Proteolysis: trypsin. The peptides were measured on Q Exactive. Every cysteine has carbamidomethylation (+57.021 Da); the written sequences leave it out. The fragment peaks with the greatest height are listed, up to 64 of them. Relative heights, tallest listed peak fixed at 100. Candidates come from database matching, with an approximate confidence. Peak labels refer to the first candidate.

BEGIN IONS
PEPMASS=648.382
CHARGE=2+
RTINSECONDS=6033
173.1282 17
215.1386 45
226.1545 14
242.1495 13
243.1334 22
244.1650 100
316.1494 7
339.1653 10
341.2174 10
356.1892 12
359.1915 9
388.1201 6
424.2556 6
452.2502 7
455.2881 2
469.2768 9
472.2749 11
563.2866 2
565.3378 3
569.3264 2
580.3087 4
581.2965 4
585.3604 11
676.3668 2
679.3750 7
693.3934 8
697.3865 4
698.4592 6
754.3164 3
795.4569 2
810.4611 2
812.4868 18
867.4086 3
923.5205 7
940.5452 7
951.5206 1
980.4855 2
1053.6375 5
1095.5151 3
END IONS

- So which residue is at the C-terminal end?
  K, that is, lysine.

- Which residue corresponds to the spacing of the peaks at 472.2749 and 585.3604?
  The two peaks differ by 113.0855; this matches leucine or isoleucine (L/I), residue mass 113.0841.

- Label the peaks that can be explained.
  [(244.1650, "y2 +PK"), (359.1915, "y3 +D"), (472.2749, "y4 +L"), (585.3604, "y5 +I"), (812.4868, "y7 +NL"), (940.5452, "y8 +Q"), (1053.6375, "y9 +L"), (243.1334, "b2 +EL"), (226.1545, "y2-H2O"), (795.4569, "y7-NH3"), (923.5205, "y8-NH3"), (580.3087, "b5-H2O"), (581.2965, "b5-NH3"), (693.3934, "b6-H2O"), (215.1386, "a2"), (242.1495, "int LQ"), (341.2174, "int NLI"), (356.1892, "int LQN"), (455.2881, "int LILD"), (469.2768, "int LLQN")]

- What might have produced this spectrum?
  ELLQNLILDPK
Estimated confidence: secure, 99%

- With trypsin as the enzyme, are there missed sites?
  No.

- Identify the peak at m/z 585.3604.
  Ion: y5. m/z: 585.3604. Corresponds to the last 5 residues (ILDPK), charge 1+.

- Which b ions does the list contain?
  b2.